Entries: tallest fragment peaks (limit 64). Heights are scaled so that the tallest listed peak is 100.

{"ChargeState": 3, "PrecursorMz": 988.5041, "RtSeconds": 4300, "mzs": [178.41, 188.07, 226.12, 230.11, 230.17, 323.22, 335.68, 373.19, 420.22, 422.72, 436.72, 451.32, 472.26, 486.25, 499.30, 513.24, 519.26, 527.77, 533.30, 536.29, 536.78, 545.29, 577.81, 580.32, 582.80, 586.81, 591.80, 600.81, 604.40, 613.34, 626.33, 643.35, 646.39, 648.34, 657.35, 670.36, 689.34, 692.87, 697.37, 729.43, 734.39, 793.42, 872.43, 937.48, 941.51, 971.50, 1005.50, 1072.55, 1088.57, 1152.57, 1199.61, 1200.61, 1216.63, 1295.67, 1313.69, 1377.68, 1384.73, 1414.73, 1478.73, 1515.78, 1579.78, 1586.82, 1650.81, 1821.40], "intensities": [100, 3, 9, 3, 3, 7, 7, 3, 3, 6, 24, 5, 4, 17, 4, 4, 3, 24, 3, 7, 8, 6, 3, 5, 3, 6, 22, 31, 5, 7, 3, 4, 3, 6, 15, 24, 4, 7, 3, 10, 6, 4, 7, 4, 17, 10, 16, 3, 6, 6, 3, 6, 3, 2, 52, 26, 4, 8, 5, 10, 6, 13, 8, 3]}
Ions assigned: 226.12 [int(PQ)] | 230.11 [int(TQ)] | 335.68 [b4++] | 373.19 [int(PQF)] | 420.22 [y4] | 436.72 [b5++] | 486.25 [b6++] | 499.30 [b2] | 527.77 [b7-H2O++] | 533.30 [y5] | 536.78 [b7++] | 591.80 [b8-H2O++] | 600.81 [b8++] | 613.34 [b3] | 646.39 [y6] | 648.34 [b9-H2O++] | 657.35 [b9++] | 670.36 [b4] | 689.34 [y12++] | 692.87 [b10++] | 729.43 [y7-CH4SO] | 734.39 [b11-H2O++] | 793.42 [y7] | 872.43 [b5] | 937.48 [y17-H2O++] | 941.51 [y9-CH4SO] | 971.50 [b6] | 1005.50 [y9] | 1072.55 [b7] | 1088.57 [y10-CH4SO] | 1152.57 [y10] | 1200.61 [b8] | 1216.63 [y11-CH4SO] | 1295.67 [b9-H2O] | 1313.69 [b9] | 1377.68 [y12] | 1384.73 [b10] | 1414.73 [y13-CH4SO] | 1478.73 [y13] | 1515.78 [y14-CH4SO] | 1579.78 [y14] | 1586.82 [b12] | 1650.81 [y15]
Best hit: (+304.21)-GHNGW(+15.99)VTQIATTPQFPDM(+15.99)ILSASR [0.90]
Mods: a TMTpro tag on the N-terminus, oxidation on W5 and oxidation on M18; Mass error: -0.9 ppm; Share of listed intensity explained: 71%; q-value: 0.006; From protein: Small ribosomal subunit protein RACK1 (RACK1, P63244); Protein's organism: Homo sapiens; Residues the ladder does not order: G1-H2, P13-Q14, P16-D17, S21-R24

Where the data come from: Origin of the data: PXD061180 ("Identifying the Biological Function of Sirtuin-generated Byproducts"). Organism(s): Homo sapiens. The sample: strain: HCT116; material: cell lysate; extract: soluble fraction after 48-58 °C heat gradient; multiplexed treatments: water control, O-acetyl-ADP-ribose, ADP-ribose, nicotinamide, NAD, AMP (1 mM each). Cleaved with trypsin. The mass spectrometer used was Orbitrap Fusion Lumos, with HCD as the fragmentation method.